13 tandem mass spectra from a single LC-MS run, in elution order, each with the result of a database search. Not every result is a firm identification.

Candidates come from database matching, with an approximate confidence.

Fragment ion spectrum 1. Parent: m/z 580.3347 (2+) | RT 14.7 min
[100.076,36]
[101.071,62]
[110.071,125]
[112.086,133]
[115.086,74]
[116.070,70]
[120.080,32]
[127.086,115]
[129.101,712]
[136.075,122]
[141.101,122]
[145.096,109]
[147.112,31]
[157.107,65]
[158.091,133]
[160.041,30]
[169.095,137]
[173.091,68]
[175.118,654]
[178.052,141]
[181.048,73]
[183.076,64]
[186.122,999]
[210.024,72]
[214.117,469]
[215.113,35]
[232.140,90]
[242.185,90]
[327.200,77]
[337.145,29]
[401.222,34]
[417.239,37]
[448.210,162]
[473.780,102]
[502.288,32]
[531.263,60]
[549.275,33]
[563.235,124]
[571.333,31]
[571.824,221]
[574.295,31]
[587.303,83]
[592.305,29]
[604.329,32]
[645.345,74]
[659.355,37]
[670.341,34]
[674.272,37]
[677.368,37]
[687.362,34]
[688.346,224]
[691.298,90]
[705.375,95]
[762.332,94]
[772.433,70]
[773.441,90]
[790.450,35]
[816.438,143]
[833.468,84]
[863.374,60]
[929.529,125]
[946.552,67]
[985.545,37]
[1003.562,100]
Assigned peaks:
a2 186.122
y1 175.118
b2 214.117
y5-NH3 688.346
parent-NH3++ 571.824
y6-NH3 816.438
immonium R-NH3 112.086
y1-NH3 158.091
y7-NH3 929.529
y7++ 473.780
y5 705.375
int(IK) 242.185
y6 833.468
y4-NH3 587.303
b3 327.200
y7 946.552
y1-H2O 157.107
int(TWSR) 531.263
y6++ 417.239
b8 985.545
y5-H2O 687.362
y3-NH3 401.222
y4 604.329
parent-H2O++ 571.333
Hits: {"NVIKTWSRR": "85%", "none of these": "15%"}
PTMs: none
Chemical formula: C51H86N18O13
Backbone bonds with an ion: 5 of 8
Species: Streptomyces coelicolor

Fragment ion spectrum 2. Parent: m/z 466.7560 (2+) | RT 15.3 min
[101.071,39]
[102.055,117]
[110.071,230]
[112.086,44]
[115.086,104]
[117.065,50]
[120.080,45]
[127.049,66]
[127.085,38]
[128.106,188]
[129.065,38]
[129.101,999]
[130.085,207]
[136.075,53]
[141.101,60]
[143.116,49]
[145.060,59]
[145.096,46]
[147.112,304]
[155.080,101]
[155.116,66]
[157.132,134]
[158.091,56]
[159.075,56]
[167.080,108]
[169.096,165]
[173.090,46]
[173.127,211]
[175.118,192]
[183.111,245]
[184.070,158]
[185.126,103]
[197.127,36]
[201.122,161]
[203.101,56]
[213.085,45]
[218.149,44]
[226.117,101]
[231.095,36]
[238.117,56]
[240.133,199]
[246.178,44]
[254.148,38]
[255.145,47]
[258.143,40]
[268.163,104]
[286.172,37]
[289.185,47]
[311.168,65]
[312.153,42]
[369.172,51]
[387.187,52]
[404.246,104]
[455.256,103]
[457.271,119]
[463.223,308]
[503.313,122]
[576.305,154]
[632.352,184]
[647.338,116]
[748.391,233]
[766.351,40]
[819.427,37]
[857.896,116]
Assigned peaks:
y1-H2O 129.101
y1 147.112
y1-NH3 130.085
y6 632.352
b3-H2O 184.070
y5 503.313
immonium E 102.055
y4 404.246
b2-H2O 127.049
b2 145.060
a2 117.065
y2 246.178
Hits: {"GSGVEVSAVK": "90%"}
PTMs: none
Chemical formula: C39H69N11O15
Backbone bonds with an ion: 6 of 9

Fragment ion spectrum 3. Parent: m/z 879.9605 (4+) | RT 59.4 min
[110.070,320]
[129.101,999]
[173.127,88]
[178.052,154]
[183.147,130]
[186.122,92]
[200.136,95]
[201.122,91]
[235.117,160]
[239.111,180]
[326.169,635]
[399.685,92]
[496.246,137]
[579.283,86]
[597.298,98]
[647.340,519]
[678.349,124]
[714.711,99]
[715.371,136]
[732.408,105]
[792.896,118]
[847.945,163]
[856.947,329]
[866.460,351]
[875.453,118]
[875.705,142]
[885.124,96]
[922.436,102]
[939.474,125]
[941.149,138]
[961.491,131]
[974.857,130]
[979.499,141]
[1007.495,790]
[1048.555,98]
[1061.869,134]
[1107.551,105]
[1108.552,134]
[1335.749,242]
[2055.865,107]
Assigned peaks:
y1-H2O 129.101
y18++ 1007.495
int(PID) 326.169
y5 647.340
b9 866.460
y15++ 856.947
immonium H 110.070
int(TH) 239.111
y15-H2O++ 847.945
parent-NH3++++ 875.705
y26+++ 941.149
b5 496.246
b7-H2O 678.349
parent-H2O++++ 875.453
y19+++ 714.711
b6 597.298
int(AK) 200.136
int(KG) 186.122
int(SL) 201.122
int(SL-CO) 173.127
b6-H2O 579.283
Hits: {"GSLTHTVVAPIDIAKGEDGVLNVTRPNDERQSK": "90%"}
PTMs: none
Chemical formula: C149H250N46O52
Backbone bonds with an ion: 8 of 32
Species: Streptomyces coelicolor

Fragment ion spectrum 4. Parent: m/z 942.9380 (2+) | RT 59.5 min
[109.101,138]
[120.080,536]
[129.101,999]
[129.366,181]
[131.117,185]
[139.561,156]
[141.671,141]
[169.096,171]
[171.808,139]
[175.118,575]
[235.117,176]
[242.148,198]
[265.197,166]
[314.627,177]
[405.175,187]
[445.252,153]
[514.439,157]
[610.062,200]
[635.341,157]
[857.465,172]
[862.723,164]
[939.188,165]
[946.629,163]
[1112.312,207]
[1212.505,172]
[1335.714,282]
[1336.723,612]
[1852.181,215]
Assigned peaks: no ion series assigned
Hits: not identified

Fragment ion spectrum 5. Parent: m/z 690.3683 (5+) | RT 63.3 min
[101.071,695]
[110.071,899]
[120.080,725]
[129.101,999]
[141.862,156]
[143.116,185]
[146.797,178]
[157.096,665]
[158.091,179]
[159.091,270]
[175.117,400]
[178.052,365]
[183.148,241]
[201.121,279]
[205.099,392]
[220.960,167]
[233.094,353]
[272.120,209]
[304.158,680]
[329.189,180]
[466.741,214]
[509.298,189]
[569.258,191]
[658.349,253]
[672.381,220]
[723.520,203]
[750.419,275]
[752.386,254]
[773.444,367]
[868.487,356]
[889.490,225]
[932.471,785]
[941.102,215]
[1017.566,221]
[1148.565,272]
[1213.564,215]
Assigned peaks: no ion series assigned
Hits: no reliable match

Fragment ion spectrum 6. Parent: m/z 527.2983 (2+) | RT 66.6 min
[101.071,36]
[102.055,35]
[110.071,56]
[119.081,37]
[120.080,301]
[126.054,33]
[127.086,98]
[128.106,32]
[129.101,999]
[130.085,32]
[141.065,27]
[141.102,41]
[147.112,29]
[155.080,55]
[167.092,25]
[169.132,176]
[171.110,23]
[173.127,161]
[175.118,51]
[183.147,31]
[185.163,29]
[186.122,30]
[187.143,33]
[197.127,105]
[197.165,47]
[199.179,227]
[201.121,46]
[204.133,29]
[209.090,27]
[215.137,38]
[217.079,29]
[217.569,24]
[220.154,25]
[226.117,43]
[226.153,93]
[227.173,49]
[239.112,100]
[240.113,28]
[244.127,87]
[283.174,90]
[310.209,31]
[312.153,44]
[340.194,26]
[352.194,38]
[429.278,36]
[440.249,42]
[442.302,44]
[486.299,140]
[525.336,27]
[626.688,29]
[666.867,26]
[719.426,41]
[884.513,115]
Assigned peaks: no ion series assigned
Hits: no reliable match

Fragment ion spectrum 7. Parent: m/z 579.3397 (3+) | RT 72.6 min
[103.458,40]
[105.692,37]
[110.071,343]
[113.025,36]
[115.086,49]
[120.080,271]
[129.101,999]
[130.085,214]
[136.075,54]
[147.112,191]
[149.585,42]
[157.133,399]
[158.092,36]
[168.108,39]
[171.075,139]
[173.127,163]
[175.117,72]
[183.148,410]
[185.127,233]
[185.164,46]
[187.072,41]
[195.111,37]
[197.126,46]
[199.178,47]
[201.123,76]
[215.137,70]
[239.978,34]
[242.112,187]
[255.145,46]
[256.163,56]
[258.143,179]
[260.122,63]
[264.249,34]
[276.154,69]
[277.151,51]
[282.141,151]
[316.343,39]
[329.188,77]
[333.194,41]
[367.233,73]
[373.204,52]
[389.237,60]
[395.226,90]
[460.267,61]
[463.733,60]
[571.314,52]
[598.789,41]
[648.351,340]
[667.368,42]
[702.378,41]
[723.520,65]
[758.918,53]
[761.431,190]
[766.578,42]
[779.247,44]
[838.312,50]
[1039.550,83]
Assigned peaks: no ion series assigned
Hits: none found

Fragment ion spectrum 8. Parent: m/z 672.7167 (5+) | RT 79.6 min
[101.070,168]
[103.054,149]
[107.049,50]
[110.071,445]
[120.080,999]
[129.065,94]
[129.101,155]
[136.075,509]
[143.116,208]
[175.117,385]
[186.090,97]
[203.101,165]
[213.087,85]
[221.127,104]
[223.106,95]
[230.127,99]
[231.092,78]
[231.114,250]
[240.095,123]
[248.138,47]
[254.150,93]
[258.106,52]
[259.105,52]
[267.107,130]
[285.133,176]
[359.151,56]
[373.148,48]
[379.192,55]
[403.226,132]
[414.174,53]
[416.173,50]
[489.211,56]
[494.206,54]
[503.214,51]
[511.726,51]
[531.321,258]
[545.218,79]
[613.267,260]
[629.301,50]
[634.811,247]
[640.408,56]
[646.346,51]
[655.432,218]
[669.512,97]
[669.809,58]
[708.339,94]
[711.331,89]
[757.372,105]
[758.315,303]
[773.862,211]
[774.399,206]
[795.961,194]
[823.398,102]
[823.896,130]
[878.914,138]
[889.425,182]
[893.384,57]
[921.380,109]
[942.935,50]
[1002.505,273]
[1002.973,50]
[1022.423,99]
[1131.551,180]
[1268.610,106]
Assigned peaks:
immonium F 120.080
immonium Y 136.075
immonium H 110.071
y1 175.117
b7-NH3 758.315
y8 1002.505
b11-H2O++ 613.267
y4 531.321
int(VM) 231.114
y10++ 634.811
y12++ 773.862
y6 774.399
y7 889.425
y9 1131.551
int(FH) 285.133
a1 101.070
y14-NH3++ 878.914
y3 403.226
y13++ isotope 823.896
int(HE) 267.107
int(EQ-H2O) 240.095
b8-NH3 921.380
y10 1268.610
y6-NH3 757.372
y13++ 823.398
b9-NH3 1022.423
y11++ 708.339
b12-H2O++ 669.809
int(TEQ) 359.151
y6-NH3++ 379.192
int(FHE) 414.174
int(EQ) 258.106
b2-NH3 259.105
y5 646.346
y15-H2O++ 942.935
int(MFH) 416.173
b3-H2O 373.148
a2 248.138
Hits: {"QFDGRGNYTFGLTEQVMFHEIDQDKIDR": "90%"}
PTMs: none
Chemical formula: C147H219N41O48S
Backbone bonds with an ion: 12 of 27
Species: Streptomyces coelicolor

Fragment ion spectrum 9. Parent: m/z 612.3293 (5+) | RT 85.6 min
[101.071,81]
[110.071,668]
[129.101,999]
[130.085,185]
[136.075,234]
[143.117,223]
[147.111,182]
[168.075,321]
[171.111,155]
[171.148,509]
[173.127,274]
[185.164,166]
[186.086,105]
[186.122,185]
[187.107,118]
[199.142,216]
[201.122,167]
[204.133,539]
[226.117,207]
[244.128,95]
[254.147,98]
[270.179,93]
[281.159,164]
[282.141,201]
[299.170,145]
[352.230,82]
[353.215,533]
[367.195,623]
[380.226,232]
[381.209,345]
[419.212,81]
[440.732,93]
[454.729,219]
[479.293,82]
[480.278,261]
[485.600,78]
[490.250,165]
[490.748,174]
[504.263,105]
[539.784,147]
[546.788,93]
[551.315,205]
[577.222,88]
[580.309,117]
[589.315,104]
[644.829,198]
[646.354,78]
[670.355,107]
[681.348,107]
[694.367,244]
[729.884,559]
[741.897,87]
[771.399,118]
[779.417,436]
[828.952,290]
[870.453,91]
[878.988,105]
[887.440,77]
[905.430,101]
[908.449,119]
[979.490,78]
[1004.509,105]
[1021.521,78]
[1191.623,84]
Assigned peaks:
y1-H2O 129.101
immonium H 110.071
y3 367.195
y13++ 729.884
y2 204.133
int(VV-CO) 171.148
y14++ 779.417
b4-NH3 381.209
b2-H2O 168.075
y15++ 828.952
int(TV-CO) 173.127
y4 480.278
y12++ 694.367
immonium Y 136.075
b4-H2O 380.226
int(GL-CO) 143.117
int(VV) 199.142
y5 551.315
b3-NH3 282.141
y11++ 644.829
y1-NH3 130.085
y2-H2O 186.122
y1 147.111
int(TV) 201.122
b3-H2O 281.159
int(GL) 171.111
b3 299.170
y2-NH3 187.107
y10++ 580.309
b7-H2O 681.348
b2 186.086
int(DK) 244.128
int(GLV) 270.179
b14-H2O++ 741.897
b5-H2O 479.293
a1 101.071
Hits: {"QGLVVSDKMDKTVVVAVEDRVTHALYGK": "90%"}
PTMs: none
Chemical formula: C134H225N37O42S
Backbone bonds with an ion: 13 of 27
Species: Streptomyces coelicolor

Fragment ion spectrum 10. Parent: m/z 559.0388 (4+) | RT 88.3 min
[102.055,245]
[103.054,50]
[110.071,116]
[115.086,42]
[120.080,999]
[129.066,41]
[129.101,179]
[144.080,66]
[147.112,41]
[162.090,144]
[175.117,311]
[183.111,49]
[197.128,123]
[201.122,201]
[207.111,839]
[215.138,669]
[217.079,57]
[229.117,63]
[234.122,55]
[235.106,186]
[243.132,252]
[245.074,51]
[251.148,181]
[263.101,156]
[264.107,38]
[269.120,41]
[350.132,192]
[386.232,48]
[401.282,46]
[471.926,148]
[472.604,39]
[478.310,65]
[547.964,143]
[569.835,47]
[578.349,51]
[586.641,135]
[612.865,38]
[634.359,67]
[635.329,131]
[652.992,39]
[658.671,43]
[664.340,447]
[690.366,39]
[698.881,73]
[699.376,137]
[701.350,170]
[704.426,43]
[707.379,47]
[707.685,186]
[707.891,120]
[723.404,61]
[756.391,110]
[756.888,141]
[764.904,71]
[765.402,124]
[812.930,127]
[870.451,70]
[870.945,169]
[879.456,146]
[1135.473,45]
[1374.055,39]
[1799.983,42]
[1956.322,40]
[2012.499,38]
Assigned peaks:
immonium F 120.080
int(SF-CO) 207.111
a2 215.138
y16+++ 664.340
y1 175.117
b2 243.132
immonium E 102.055
int(DL-CO) 201.122
int(SFD) 350.132
int(SF) 235.106
int(FD) 263.101
y11+++ 471.926
y13+++ 547.964
y12-NH3++ isotope 756.888
y15+++ 635.329
y13-NH3++ 812.930
y12++ isotope 765.402
y12-NH3++ 756.391
y11-NH3++ 698.881
y12++ 764.904
y14-NH3++ 870.451
y10-NH3++ 634.359
y7++ 478.310
int(DL) 229.117
int(ES) 217.079
y9++ 578.349
int(DE) 245.074
y11++ 707.379
y9-NH3++ 569.835
y3 401.282
Hits: {"LESFDLDEEAERLREIIR": "95%"}
PTMs: none
Chemical formula: C96H157N27O34
Backbone bonds with an ion: 9 of 17
Species: Streptomyces coelicolor

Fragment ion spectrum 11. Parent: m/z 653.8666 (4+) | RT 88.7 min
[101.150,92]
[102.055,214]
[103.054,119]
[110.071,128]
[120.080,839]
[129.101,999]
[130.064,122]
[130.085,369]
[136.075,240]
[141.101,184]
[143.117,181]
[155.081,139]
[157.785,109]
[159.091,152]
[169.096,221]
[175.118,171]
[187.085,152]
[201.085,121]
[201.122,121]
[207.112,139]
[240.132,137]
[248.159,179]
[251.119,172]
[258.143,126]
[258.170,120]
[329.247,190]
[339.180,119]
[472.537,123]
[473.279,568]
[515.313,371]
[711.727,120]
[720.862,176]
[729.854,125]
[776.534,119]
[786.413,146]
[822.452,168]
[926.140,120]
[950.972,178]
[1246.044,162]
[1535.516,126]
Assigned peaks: no ion series assigned
Hits: unknown

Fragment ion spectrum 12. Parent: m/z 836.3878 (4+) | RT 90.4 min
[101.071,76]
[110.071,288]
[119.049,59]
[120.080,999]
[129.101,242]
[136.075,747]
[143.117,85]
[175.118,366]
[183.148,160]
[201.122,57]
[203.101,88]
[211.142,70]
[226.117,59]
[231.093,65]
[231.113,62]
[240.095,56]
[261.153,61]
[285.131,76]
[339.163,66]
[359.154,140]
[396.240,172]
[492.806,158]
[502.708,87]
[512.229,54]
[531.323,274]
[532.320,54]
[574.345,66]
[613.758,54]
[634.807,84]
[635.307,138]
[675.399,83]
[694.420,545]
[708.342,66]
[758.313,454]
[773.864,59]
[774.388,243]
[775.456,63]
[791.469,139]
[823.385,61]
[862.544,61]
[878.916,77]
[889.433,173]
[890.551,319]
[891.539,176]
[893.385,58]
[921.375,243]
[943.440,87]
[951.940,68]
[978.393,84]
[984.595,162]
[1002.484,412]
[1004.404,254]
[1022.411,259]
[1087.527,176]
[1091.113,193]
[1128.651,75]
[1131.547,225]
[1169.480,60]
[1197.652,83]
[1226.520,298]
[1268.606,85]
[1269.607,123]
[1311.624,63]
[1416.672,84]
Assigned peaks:
immonium F 120.080
immonium Y 136.075
b7 758.313
y16++ 1002.484
y1 175.118
b11 1226.520
immonium H 110.071
y4 531.323
b9 1022.411
b9-H2O 1004.404
b8 921.375
y19+++ 774.388
y9 1131.547
y18++ 1087.527
y7 889.433
int(TEQ) 359.154
y10 isotope 1269.607
int(TE-CO) 203.101
b9-H2O++ 502.708
y15-NH3++ 943.440
y10 1268.606
y10++ 634.807
y14-NH3++ 878.916
b5-H2O++ 285.131
immonium Q 101.071
y15++ 951.940
y11++ 708.342
int(TE) 231.093
a2 231.113
y13++ 823.385
b10 1169.480
y12++ 773.864
a8 893.385
b11++ 613.758
Hits: {"[Gln->pyro-Glu]-QFDGRGNYTFGLTEQVMFHEIDQDKIDR": "99%"}
PTMs: cyclisation to pyroglutamate on the N-terminus
Chemical formula: C147H216N40O48S
Backbone bonds with an ion: 15 of 27
Species: Streptomyces coelicolor

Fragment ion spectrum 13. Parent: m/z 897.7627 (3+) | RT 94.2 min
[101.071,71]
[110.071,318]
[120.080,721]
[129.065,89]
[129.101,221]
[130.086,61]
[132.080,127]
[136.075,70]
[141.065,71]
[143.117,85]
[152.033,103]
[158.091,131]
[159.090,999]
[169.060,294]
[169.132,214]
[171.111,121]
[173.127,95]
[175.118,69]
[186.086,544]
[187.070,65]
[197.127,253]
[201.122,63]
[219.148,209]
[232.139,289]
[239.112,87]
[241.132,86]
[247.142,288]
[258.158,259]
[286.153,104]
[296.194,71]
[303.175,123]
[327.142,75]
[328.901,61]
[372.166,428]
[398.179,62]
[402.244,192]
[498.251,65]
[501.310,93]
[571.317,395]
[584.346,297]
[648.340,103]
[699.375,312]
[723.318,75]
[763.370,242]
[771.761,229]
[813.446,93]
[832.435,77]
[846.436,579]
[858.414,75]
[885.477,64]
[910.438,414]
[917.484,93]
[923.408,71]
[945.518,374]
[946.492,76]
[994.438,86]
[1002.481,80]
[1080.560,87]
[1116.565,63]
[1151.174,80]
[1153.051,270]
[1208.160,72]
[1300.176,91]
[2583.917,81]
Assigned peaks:
immonium W 159.090
immonium F 120.080
y8-CH4SO 846.436
b2 186.086
b3 372.166
y8 910.438
immonium H 110.071
y7-CH4SO 699.375
y6-CH4SO 584.346
b2-NH3 169.060
y2 232.139
int(VF) 247.142
y7 763.370
int(VF-CO) 219.148
y4 402.244
a2 158.091
y3 303.175
int(VA) 171.111
y3-NH3 286.153
y6 648.340
y5 501.310
int(AG) 129.065
int(TH) 239.112
int(VA-CO) 143.117
immonium Q 101.071
y1 175.118
int(DA) 187.070
Hits: {"GQWVAFPTHTELEDAVFDM[Oxidation]VVAGR": "90%"}
PTMs: oxidation on M19
Chemical formula: C121H179N31O37S
Backbone bonds with an ion: 10 of 23
Species: Streptomyces coelicolor

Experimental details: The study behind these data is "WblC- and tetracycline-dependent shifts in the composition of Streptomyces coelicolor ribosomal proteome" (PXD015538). The origin of the sample is Streptomyces coelicolor A3(2). Recorded for this sample: strain: A3(2); material: 70S ribosome fraction; genotype: wild type; treatment: untreated. The proteins had been digested by trypsin. MS instrument: Q Exactive | fragmentation: HCD.